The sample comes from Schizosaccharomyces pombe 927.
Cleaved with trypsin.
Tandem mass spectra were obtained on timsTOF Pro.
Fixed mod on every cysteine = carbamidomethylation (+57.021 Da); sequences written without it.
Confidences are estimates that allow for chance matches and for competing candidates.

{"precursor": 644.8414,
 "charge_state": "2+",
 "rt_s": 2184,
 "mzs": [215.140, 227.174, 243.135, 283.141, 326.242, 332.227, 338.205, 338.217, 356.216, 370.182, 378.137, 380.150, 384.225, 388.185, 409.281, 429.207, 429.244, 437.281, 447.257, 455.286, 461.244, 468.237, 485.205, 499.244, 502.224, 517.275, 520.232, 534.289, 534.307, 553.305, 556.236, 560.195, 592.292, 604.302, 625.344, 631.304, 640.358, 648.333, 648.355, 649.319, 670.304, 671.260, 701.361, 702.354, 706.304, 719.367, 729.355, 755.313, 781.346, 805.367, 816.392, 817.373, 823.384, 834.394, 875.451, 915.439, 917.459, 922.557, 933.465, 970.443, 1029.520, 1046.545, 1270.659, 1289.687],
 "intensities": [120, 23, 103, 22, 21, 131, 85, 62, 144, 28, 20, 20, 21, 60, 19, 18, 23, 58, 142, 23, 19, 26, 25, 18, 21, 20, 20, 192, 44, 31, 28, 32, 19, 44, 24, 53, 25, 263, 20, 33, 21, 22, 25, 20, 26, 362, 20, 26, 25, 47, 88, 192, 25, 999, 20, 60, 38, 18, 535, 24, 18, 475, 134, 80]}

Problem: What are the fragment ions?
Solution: 834.39 [y8]; 933.47 [y9]; 1046.55 [y10]; 719.37 [y7]; 648.33 [y6]; 534.29 [y5]; 817.37 [y8-NH3]; 356.22 [b3]; 447.26 [y4]; 332.23 [y3]; 215.14 [a2]; 243.14 [b2]; 816.39 [y8-H2O]; 338.21 [b3-H2O]; 388.19 [internal SN[+0.9840]GK]; 915.44 [y9-H2O]; 437.28 [b4-H2O]; 631.30 [y6-NH3]; 701.36 [y7-H2O]; 429.24 [y4-H2O]; 455.29 [b4]; 227.17 [internal IL]; 326.24 [internal ILV]; 702.35 [y7-NH3]; 1029.52 [y10-NH3]

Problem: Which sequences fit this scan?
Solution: EILVDANSN[+0.9840]GKK
P(correct): 0.98
Could also be: none found